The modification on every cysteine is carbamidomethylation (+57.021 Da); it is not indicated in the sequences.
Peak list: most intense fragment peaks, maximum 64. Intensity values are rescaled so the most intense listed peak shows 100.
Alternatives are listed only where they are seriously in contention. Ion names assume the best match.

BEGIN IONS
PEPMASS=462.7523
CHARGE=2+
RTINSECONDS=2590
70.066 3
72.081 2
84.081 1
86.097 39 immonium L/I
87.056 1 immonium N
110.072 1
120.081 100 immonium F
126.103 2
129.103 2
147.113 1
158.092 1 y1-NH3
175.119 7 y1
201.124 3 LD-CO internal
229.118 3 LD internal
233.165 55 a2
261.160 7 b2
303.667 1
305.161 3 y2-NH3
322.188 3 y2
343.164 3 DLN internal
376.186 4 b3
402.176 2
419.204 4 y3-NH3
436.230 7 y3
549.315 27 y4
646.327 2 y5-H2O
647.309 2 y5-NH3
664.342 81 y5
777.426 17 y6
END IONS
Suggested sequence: FLDLNFR
Confidence in the match: confident
Not ruled out: n/a
Modifications: none
Elemental formula: C44H65N11O11
Theoretical neutral mass: 923.4865 Da
Share of listed intensity explained: 96%
Backbone bonds with an ion: 6 of 6
Precursor neutral mass: 923.490 Da

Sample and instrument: The sample derives from Burkholderia sp. H5.7(2011). Proteolysis: trypsin. The mass spectrometer used for acquisition was Q Exactive.